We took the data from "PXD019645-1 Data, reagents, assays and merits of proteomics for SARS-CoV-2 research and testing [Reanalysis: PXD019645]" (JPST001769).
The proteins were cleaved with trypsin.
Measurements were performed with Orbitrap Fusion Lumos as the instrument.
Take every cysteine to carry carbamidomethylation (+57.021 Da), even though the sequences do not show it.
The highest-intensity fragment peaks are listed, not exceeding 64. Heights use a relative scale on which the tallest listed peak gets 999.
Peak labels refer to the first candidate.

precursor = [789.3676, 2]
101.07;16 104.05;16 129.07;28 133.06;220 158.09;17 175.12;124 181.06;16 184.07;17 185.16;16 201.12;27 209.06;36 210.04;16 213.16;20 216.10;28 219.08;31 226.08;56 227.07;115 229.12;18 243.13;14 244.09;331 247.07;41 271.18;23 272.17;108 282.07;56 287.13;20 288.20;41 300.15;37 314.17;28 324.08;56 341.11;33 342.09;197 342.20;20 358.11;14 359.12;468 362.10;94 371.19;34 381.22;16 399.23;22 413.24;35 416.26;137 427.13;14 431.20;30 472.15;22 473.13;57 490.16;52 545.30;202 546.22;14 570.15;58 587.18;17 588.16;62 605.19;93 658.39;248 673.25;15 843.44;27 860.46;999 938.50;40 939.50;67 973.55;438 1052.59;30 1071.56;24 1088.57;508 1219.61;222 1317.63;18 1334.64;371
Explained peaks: 101.07 [immonium Q], 104.05 [immonium M], 158.09 [y1-NH3], 175.12 [y1], 201.12 [int DI-CO], 216.10 [a2], 219.08 [int DM-CO], 226.08 [b2-H2O], 227.07 [b2-NH3], 229.12 [int DI], 243.13 [int IE], 244.09 [b2], 247.07 [int DM], 271.18 [y2-NH3], 288.20 [y2], 300.15 [int DIA], 341.11 [b3-H2O], 342.09 [b3-NH3], 359.12 [b3], 362.10 [int DMD], 371.19 [int IEQ], 399.23 [y3-NH3], 416.26 [y3], 431.20 [int MDIA], 472.15 [b4-H2O], 473.13 [b4-NH3], 490.16 [b4], 545.30 [y4], 587.18 [b5-H2O], 588.16 [b5-NH3], 605.19 [b5], 658.39 [y5], 843.44 [y7-NH3], 860.46 [y7], 973.55 [y8], 1088.57 [y9], 1219.61 [y10], 1334.64 [y11]
Hits:
* DQDMDIAMIEQLR (0.99)
Molecular formula: C64H108N18O24S2 | Monoisotopic mass: 1576.7225 Da | Share of listed intensity explained: 84% | Bonds covered: 10 of 12 | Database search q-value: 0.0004